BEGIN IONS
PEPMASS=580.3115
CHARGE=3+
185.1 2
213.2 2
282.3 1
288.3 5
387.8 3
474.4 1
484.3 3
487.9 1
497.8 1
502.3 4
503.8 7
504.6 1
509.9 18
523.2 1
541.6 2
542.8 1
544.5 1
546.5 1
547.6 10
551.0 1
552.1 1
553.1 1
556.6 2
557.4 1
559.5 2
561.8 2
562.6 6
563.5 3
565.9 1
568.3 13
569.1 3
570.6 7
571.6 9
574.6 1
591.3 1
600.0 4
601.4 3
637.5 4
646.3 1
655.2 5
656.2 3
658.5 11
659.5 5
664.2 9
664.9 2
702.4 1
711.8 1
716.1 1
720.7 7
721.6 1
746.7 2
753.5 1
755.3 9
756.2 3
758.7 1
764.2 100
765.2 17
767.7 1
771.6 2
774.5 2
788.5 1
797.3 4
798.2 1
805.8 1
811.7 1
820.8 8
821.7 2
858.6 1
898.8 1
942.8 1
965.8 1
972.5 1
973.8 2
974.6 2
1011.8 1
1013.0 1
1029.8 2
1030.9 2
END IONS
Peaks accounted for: 637.5 is y6; 387.8 is y7^2; 600.0 is y11^2; 664.2 is y12^2; 720.7 is y13^2; 764.2 is y14^2; 509.9 is y14^3; 820.8 is y15^2; 571.6 is b11-H2O^2; 185.1 is a2; 547.6 is y15^3 or y10-H2O^2; 755.3 is y14-H2O^2 or y14-NH3^2
Candidate: VLSIQSHTVHGYVGNK
P(correct): 99%
Alternatives: -
Mods: none | Precursor mass error: -2.0 ppm | Cleavages seen: 7 of 15 | Precursor neutral mass: 1737.913 Da

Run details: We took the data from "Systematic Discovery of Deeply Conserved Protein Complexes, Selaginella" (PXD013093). Sample from Selaginella moellendorffii. Recorded for this sample: run type: fraction series; material: green tissue; extract: native protein extract, size exclusion chromatography; fraction: SEC fraction 26. Digested with trypsin. Source instrument: Orbitrap Fusion Lumos. MS2 resolution: low (0.5 m/z tolerance).